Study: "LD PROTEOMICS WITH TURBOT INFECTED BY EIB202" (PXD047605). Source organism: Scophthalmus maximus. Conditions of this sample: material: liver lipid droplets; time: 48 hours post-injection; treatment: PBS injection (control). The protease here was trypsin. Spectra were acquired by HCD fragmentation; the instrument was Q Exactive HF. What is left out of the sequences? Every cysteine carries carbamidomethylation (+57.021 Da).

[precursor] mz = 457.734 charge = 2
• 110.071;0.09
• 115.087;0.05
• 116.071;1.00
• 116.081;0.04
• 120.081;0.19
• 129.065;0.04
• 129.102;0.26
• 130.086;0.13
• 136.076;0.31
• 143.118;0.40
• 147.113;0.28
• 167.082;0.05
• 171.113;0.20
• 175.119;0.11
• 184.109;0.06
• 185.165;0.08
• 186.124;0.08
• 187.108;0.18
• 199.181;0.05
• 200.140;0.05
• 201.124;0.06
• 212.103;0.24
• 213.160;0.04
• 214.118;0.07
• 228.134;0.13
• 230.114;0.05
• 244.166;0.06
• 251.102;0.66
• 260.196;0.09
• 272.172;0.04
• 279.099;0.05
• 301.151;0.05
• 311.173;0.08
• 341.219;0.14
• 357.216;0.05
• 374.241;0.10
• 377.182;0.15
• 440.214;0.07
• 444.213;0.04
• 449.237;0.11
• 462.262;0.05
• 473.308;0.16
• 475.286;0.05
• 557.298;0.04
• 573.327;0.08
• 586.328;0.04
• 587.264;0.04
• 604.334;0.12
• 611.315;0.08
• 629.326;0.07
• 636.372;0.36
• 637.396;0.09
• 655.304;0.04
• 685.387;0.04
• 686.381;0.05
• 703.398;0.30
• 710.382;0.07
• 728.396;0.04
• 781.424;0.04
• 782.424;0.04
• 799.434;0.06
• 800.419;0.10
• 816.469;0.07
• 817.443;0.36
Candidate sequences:
  DYYVNIK [confident]
Modified residues: none; Formula: C43H63N9O13; Intensity explained: 32%; Order taken from the database: none
Peak identities:
• 110.071;0.09 "n/a"
• 115.087;0.05 "n/a"
• 116.071;1.00 "n/a"
• 116.081;0.04 "n/a"
• 120.081;0.19 "n/a"
• 129.065;0.04 "n/a"
• 129.102;0.26 "y1-H2O"
• 130.086;0.13 "y1-NH3"
• 136.076;0.31 "imm(Y)"
• 143.118;0.40 "n/a"
• 147.113;0.28 "y1"
• 167.082;0.05 "n/a"
• 171.113;0.20 "n/a"
• 175.119;0.11 "n/a"
• 184.109;0.06 "n/a"
• 185.165;0.08 "n/a"
• 186.124;0.08 "n/a"
• 187.108;0.18 "n/a"
• 199.181;0.05 "n/a"
• 200.140;0.05 "n/a"
• 201.124;0.06 "n/a"
• 212.103;0.24 "n/a"
• 213.160;0.04 "n/a"
• 214.118;0.07 "n/a"
• 228.134;0.13 "n/a"
• 230.114;0.05 "n/a"
• 244.166;0.06 "n/a"
• 251.102;0.66 "a2"
• 260.196;0.09 "y2"
• 272.172;0.04 "n/a"
• 279.099;0.05 "b2"
• 301.151;0.05 "n/a"
• 311.173;0.08 "n/a"
• 341.219;0.14 "n/a"
• 357.216;0.05 "y3-NH3"
• 374.241;0.10 "y3"
• 377.182;0.15 "int YVN"
• 440.214;0.07 "n/a"
• 444.213;0.04 "n/a"
• 449.237;0.11 "n/a"
• 462.262;0.05 "n/a"
• 473.308;0.16 "y4"
• 475.286;0.05 "n/a"
• 557.298;0.04 "n/a"
• 573.327;0.08 "n/a"
• 586.328;0.04 "n/a"
• 587.264;0.04 "n/a"
• 604.334;0.12 "n/a"
• 611.315;0.08 "n/a"
• 629.326;0.07 "n/a"
• 636.372;0.36 "y5"
• 637.396;0.09 "n/a"
• 655.304;0.04 "n/a"
• 685.387;0.04 "n/a"
• 686.381;0.05 "n/a"
• 703.398;0.30 "n/a"
• 710.382;0.07 "n/a"
• 728.396;0.04 "n/a"
• 781.424;0.04 "n/a"
• 782.424;0.04 "n/a"
• 799.434;0.06 "y6"
• 800.419;0.10 "n/a"
• 816.469;0.07 "n/a"
• 817.443;0.36 "n/a"